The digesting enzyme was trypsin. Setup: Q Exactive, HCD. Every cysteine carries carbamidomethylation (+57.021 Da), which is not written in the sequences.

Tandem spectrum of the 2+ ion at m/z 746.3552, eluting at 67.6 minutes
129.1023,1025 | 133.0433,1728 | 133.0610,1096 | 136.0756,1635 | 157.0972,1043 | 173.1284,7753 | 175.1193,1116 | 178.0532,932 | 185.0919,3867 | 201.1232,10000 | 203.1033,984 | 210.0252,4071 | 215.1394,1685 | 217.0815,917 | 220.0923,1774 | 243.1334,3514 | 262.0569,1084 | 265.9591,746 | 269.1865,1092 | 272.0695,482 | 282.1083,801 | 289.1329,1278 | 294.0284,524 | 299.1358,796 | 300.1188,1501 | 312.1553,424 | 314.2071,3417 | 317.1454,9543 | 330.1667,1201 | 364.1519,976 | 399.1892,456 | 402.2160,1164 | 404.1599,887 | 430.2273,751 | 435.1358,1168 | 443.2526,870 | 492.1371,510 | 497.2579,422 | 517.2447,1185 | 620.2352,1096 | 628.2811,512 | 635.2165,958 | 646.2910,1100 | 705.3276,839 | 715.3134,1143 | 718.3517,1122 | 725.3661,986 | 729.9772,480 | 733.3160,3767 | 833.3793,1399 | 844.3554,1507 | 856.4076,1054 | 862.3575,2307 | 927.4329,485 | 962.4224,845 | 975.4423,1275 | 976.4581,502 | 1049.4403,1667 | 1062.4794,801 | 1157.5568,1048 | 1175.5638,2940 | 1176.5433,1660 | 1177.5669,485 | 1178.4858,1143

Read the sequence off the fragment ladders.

The neutral mass of the precursor (m/z 746.3552, 2+) is 1490.696 Da.

The y series is read from the C-terminus and starts from water plus a proton (19.018):
y1 133.0610: +114.0432 = N
y2 220.0923: +87.0313 = S
y3 317.1454: +97.0531 = P
y4 430.2273: +113.0819 = L/I
y6 718.3517: +288.1244 = a gap (could be C(+57.02) + K, in either order)
y7 833.3793: +115.0276 = D
y8 962.4224: +129.0431 = E
y9 1049.4403: +87.0179 = S
y10 1178.4858: +129.0455 = E
Subtract the last y ion from the whole peptide (MH+): 313.22 = a stretch of undetermined residues

b ladder from the N-terminus, baseline proton = 1.007:
b2 201.1232: +200.1159 = a gap (could be L/I + S, or T + V, in either order)
b3 314.2071: +113.0839 = L/I
b4 443.2526: +129.0455 = E
b(n) 1062.4794: +619.2268 = a stretch of undetermined residues
b(n) 1175.5638: +113.0844 = L/I
Step from the last b ion to MH+ less water: 298.13 = a stretch of undetermined residues

These singly charged ions give only part of the sequence: <gap 200.1159>LESED<gap 288.1244>LPSN. Each L may be isoleucine.

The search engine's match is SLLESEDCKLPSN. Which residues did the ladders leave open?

Gap 200.1159 -> SL (200.116)
Gap 288.1244 -> C[+57.0215]K (288.126)
Peptide mass: 1490.692 Da (calculated).

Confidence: 99%
Annotation:
m/z 133.0433: Imm-C(cam)
m/z 133.0610: y(1)
m/z 157.0972: internal PS-CO
m/z 173.1284: a(2)
m/z 185.0919: internal PS
m/z 201.1232: b(2)
m/z 215.1394: internal LE-CO
m/z 217.0815: internal ES
m/z 220.0923: y(2)
m/z 243.1334: internal LE
m/z 289.1329: internal CK
m/z 299.1358: y(3)-H2O
m/z 300.1188: y(3)-NH3
m/z 312.1553: internal LES-H2O
m/z 314.2071: b(3)
m/z 317.1454: y(3)
m/z 330.1667: internal LES
m/z 402.2160: internal CKL
m/z 404.1599: internal DCK
m/z 430.2273: y(4)
m/z 443.2526: b(4)
m/z 492.1371: internal SEDC
m/z 517.2447: internal DCKL
m/z 646.2910: y(11)++
m/z 718.3517: y(6)
m/z 833.3793: y(7)
m/z 962.4224: y(8)
m/z 1049.4403: y(9)
m/z 1062.4794: b(9)
m/z 1157.5568: b(10)-H2O
m/z 1175.5638: b(10)
m/z 1178.4858: y(10)